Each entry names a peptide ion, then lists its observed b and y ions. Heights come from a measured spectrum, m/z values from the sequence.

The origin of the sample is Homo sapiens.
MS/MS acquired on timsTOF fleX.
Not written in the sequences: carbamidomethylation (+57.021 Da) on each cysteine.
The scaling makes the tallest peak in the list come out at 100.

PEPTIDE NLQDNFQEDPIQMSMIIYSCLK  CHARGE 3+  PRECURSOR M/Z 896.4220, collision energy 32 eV
mz:260.197 int:100 y2
mz:420.228 int:15 y3
mz:448.749 int:63 y7++
mz:507.260 int:50 y4
mz:670.323 int:46 y5
mz:732.331 int:37 b6
mz:783.407 int:7 y6
mz:792.403 int:64 y13++
mz:896.491 int:29 y7
mz:1104.459 int:31 b9
mz:1114.563 int:31 y9
mz:1245.604 int:36 y10

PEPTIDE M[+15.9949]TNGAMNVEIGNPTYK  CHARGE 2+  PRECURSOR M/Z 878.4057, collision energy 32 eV
mz:508.277 int:75 y4
mz:792.425 int:94 y7
mz:1020.536 int:63 y9
mz:1134.579 int:100 y10
mz:1265.620 int:80 y11

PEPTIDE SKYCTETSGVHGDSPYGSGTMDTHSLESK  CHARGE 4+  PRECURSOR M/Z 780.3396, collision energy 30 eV
mz:216.134 int:54 b2
mz:625.777 int:80 b11++
mz:700.362 int:34 y6
mz:755.317 int:55 b14++
mz:756.835 int:74 y14++
mz:769.319 int:48 b6
mz:870.366 int:42 b7
mz:916.437 int:49 y8
mz:934.902 int:88 y18++
mz:957.398 int:100 b8
mz:1159.470 int:59 b22++
mz:1175.516 int:84 y23++
mz:1205.547 int:51 y11
mz:1209.994 int:31 b23++

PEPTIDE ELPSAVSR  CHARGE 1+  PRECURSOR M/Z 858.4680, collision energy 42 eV
mz:243.134 int:32 b2
mz:427.219 int:85 b4
mz:498.256 int:11 b5
mz:597.324 int:100 b6
mz:616.341 int:65 y6
mz:684.356 int:66 b7
mz:729.425 int:39 y7

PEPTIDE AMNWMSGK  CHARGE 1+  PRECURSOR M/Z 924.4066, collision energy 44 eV
mz:422.207 int:100 y4
mz:608.286 int:93 y5
mz:634.248 int:47 b5
mz:721.280 int:71 b6
mz:722.329 int:44 y6

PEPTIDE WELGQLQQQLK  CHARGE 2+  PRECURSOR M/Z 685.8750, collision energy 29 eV
mz:316.129 int:100 b2
mz:429.213 int:31 b3
mz:516.314 int:49 y4
mz:614.293 int:28 b5
mz:644.373 int:13 y5
mz:727.377 int:43 b6
mz:757.457 int:23 y6
mz:855.436 int:16 b7
mz:885.515 int:30 y7
mz:942.537 int:35 y8
mz:1055.621 int:26 y9
mz:1111.553 int:32 b9
mz:1184.663 int:20 y10
mz:1224.637 int:6 b10

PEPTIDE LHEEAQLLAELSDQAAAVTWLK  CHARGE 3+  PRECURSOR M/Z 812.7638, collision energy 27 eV
mz:260.197 int:31 y2
mz:446.276 int:57 y3
mz:467.753 int:33 b8++
mz:509.235 int:13 b4
mz:547.324 int:100 y4
mz:567.793 int:48 b10++
mz:595.314 int:72 y11++
mz:624.335 int:49 b11++
mz:646.392 int:43 y5
mz:667.851 int:54 b12++
mz:708.331 int:47 b6
mz:717.429 int:44 y6
mz:725.365 int:65 b13++
mz:751.896 int:33 y14++
mz:788.466 int:42 y7
mz:789.394 int:47 b14++
mz:821.415 int:34 b7
mz:824.912 int:72 b15++
mz:859.504 int:32 y8
mz:860.431 int:34 b16++
mz:895.950 int:52 b17++
mz:934.499 int:17 b8
mz:945.484 int:31 b18++
mz:987.562 int:27 y9
mz:996.008 int:35 b19++
mz:1005.536 int:22 b9
mz:1089.047 int:39 b20++
mz:1102.589 int:31 y10
mz:1134.579 int:27 b10
mz:1145.589 int:44 b21++
mz:1189.621 int:7 y11
mz:1302.705 int:35 y12
mz:1449.722 int:11 b13

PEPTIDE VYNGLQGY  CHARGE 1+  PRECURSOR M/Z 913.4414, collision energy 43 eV
mz:263.139 int:13 b2
mz:367.161 int:42 y3
mz:377.182 int:27 b3
mz:434.203 int:24 b4
mz:480.245 int:39 y4
mz:537.267 int:12 y5
mz:547.287 int:100 b5
mz:651.310 int:57 y6
mz:675.346 int:57 b6
mz:732.367 int:16 b7
mz:814.373 int:24 y7

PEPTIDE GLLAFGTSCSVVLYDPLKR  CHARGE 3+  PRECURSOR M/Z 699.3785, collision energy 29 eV
mz:284.197 int:41 b3
mz:355.234 int:40 b4
mz:718.882 int:77 y12++
mz:791.441 int:39 y6
mz:797.917 int:100 y14++
mz:871.451 int:29 y15++
mz:906.969 int:66 y16++
mz:994.466 int:27 b10
mz:1003.594 int:9 y8

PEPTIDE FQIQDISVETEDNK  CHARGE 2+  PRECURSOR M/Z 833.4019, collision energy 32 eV
mz:276.134 int:86 b2
mz:376.183 int:34 y3
mz:389.218 int:39 b3
mz:505.225 int:22 y4
mz:517.277 int:48 b4
mz:606.273 int:72 y5
mz:632.304 int:42 b5
mz:735.316 int:46 y6
mz:745.388 int:78 b6
mz:832.420 int:47 b7
mz:834.384 int:10 y7
mz:921.416 int:100 y8
mz:931.488 int:58 b8
mz:1034.500 int:33 y9
mz:1060.531 int:25 b9
mz:1149.527 int:36 y10
mz:1277.586 int:39 y11
mz:1390.670 int:50 y12

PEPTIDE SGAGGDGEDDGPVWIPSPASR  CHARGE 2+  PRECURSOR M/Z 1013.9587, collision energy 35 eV
mz:517.273 int:5 y5
mz:614.326 int:100 y6
mz:727.410 int:6 y7
mz:746.259 int:12 b9
mz:861.286 int:50 b10
mz:1114.428 int:25 b13
mz:1281.659 int:22 y12
mz:1300.508 int:17 b14
mz:1413.592 int:29 b15

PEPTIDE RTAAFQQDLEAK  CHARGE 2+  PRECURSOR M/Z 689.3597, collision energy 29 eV
mz:460.277 int:100 y4
mz:547.299 int:48 b5
mz:703.362 int:55 y6
mz:918.443 int:68 b8
mz:1160.569 int:52 b10
mz:1231.607 int:9 b11

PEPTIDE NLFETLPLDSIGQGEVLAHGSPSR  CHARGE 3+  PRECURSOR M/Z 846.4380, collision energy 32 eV
mz:359.204 int:30 y3
mz:375.203 int:31 b3
mz:504.245 int:27 b4
mz:605.293 int:54 b5
mz:640.316 int:10 y6
mz:647.829 int:34 y13++
mz:704.371 int:52 y14++
mz:711.353 int:14 y7
mz:718.377 int:50 b6
mz:805.400 int:38 y16++
mz:861.942 int:18 y17++
mz:910.469 int:100 y18++
mz:928.514 int:29 b8
mz:967.010 int:30 y19++
mz:1017.534 int:35 y20++
mz:1018.028 int:17 b19++
mz:1082.056 int:41 y21++
mz:1109.570 int:26 y11
mz:1155.590 int:26 y22++
mz:1294.650 int:19 y13